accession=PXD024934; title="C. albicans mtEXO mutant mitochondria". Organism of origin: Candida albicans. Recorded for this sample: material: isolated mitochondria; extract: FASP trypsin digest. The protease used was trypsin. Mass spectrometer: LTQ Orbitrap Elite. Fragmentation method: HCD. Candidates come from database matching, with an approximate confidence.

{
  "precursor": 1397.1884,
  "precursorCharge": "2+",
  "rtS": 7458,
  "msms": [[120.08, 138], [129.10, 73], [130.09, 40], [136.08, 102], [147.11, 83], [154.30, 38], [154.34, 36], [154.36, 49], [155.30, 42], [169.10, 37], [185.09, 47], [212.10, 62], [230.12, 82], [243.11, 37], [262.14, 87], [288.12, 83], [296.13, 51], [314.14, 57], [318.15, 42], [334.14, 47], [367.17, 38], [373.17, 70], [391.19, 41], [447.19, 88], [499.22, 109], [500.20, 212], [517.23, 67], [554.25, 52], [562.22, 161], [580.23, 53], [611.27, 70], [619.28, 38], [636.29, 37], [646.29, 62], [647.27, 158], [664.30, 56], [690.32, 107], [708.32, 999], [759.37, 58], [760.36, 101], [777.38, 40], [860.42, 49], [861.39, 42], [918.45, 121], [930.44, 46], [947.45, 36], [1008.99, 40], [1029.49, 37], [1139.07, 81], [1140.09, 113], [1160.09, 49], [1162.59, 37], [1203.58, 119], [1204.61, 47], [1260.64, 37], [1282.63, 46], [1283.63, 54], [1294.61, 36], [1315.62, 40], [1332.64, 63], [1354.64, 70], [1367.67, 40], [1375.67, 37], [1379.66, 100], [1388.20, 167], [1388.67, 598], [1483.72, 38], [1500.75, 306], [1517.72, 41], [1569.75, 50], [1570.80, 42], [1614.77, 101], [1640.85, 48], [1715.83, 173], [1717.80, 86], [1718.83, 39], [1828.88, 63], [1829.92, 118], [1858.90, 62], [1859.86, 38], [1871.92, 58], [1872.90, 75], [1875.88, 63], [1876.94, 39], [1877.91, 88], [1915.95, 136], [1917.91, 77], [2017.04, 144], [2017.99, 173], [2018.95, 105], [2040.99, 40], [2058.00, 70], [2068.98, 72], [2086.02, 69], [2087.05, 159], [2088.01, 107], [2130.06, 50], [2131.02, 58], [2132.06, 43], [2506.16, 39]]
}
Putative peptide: QTTADFLTSLTNPAEREPLPGYEDK
Certainty: firm
Runners-up: none
PTMs: none
Molecular formula: C122H189N31O44
Calculated mass: 2792.3505 Da
Order not shown by the fragments: Q1-T2, T3-D5, P13-A14, R16-E17, P18-L19
Identified fragments:
- 120.08: imm F
- 129.10: y1-H2O
- 130.09: y1-NH3
- 136.08: imm Y
- 147.11: y1
- 169.10: int(PA)
- 212.10: b2-H2O
- 230.12: b2
- 262.14: y2
- 288.12: int(TAD)
- 314.14: b3-NH3
- 318.15: int(PGY)
- 334.14: int(ADF)
- 373.17: y3-H2O
- 391.19: y3
- 447.19: int(PGYE)
- 499.22: b5-H2O
- 500.20: b5-NH3
- 517.23: b5
- 554.25: y4
- 611.27: y5
- 646.29: b6-H2O
- 647.27: b6-NH3
- 664.30: b6
- 690.32: y6-H2O
- 708.32: y6
- 759.37: b7-H2O
- 760.36: b7-NH3
- 777.38: b7
- 860.42: b8-H2O
- 861.39: b8-NH3
- 918.45: y8
- 947.45: b9-H2O
- 1008.99: y18²⁺
- 1029.49: y9-H2O
- 1139.07: y20²⁺
- 1203.58: y10
- 1282.63: y23²⁺
- 1315.62: y11-NH3
- 1332.64: y11
- 1388.20: parent-H2O²⁺
- 1388.67: parent-NH3²⁺
- 1483.72: y13-NH3
- 1500.75: y13
- 1614.77: y14
- 1715.83: y15
- 1828.88: y16
- 1858.90: b17-NH3
- 1875.88: b17
- 1915.95: y17
- 2086.02: b19
- 2130.06: y19